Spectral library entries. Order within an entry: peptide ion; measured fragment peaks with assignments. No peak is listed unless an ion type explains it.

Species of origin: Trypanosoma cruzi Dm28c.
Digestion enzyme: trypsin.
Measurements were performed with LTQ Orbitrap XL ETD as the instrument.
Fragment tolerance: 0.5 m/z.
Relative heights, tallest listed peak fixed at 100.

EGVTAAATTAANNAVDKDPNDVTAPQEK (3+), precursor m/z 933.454
440.25	8	b(5)-H2O
501.32	28	y(4) or y(9)++
511.26	10	b(6)-H2O
549.93	9	y(10)++
572.44	11	y(5)
673.41	12	y(6)
729.09	15	y(13)++ or b(16)++
772.48	12	y(7)
784.16	14	b(9)-H2O or b(17)-H2O++
838.58	32	y(25)+++
850.70	9	b(18)++
887.46	11	y(8)
963.84	41	y(18)++
998.95	22	y(19)++
1049.67	53	y(20)++
1098.42	43	y(10)
1100.09	100	y(21)++
1135.68	96	y(22)++
1149.56	17	b(24)++
1171.22	69	y(23)++
1206.74	24	y(24)++
1257.32	54	y(25)++
Reliability: 99%

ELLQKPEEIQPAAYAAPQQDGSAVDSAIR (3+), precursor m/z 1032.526
446.32	13	y(4)
561.32	8	y(5)
660.30	9	y(6)
672.47	55	y(13)++
688.83	6	b(12)++
731.49	9	y(7)
825.16	15	y(16)++
838.28	10	b(7)
875.47	14	y(9)
944.65	25	y(19)++
989.55	9	b(18)++ or y(28)+++
990.31	10	y(10)
999.62	8	y(20)-H2O++
1080.59	6	b(9)
1118.57	12	y(11)
1190.58	10	b(10)-H2O
1208.66	24	b(10)
1209.64	12	b(10) 13C
1277.64	7	a(11)
1326.65	6	y(13)-NH3
1343.54	100	y(13)
1344.58	40	y(13) 13C
1414.65	12	y(14)
1415.64	13	y(14) 13C
1447.81	9	b(13)
1485.77	7	y(15)
1752.79	18	b(16)
1753.83	18	b(16) 13C
Reliability: 99%

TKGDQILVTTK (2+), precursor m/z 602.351
230.07	11	b(2)
349.19	15	y(3)
402.22	10	b(4)
448.27	13	y(4)
513.32	7	b(5)-NH3
552.03	24	y(10)++
561.38	21	y(5)
643.34	9	b(6)
674.33	25	y(6)
675.44	5	y(6) 13C
756.38	8	b(7)
757.51	4	b(7) 13C
785.44	8	y(7)-NH3
802.51	16	y(7)
855.50	15	b(8)
856.49	7	b(8) 13C
917.54	6	y(8)
956.53	8	b(9)
974.48	100	y(9)
975.51	46	y(9) 13C
1057.55	5	b(10)
Reliability: 99%

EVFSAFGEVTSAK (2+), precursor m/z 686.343
229.04	3	b(2)
288.07	3	y(3)-NH3
305.20	7	y(3)
358.05	10	b(3)-H2O
406.27	13	y(4)
435.30	5	a(4)
505.30	13	y(5)
516.18	25	b(5)-H2O
517.24	8	b(5)-H2O 13C
534.25	7	b(5)
572.38	23	y(11)++
616.35	3	y(6)-H2O
634.33	7	y(6)
691.35	28	y(7)
692.38	6	y(7) 13C
720.39	4	b(7)-H2O
738.32	4	b(7)
838.36	100	y(8)
839.37	33	y(8) 13C
849.38	4	b(8)-H2O
909.44	24	y(9)
910.37	9	y(9) 13C
948.51	5	b(9)-H2O
949.51	3	b(9)-H2O 13C
966.43	4	b(9)
996.48	23	y(10)
997.49	8	y(10) 13C
1067.44	4	b(10)
1143.50	20	y(11)
1144.49	10	y(11) 13C
Reliability: 99%

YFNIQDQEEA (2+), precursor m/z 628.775
425.28	31	b(3)
476.24	36	y(4)
510.38	35	a(4)
538.40	83	b(4)
591.30	92	y(5)
592.21	29	y(5) 13C
649.36	38	b(5)-NH3
666.42	100	b(5)
719.33	57	y(6)
781.40	29	b(6)
909.52	26	b(7)
1038.44	42	b(8)
Reliability: 99%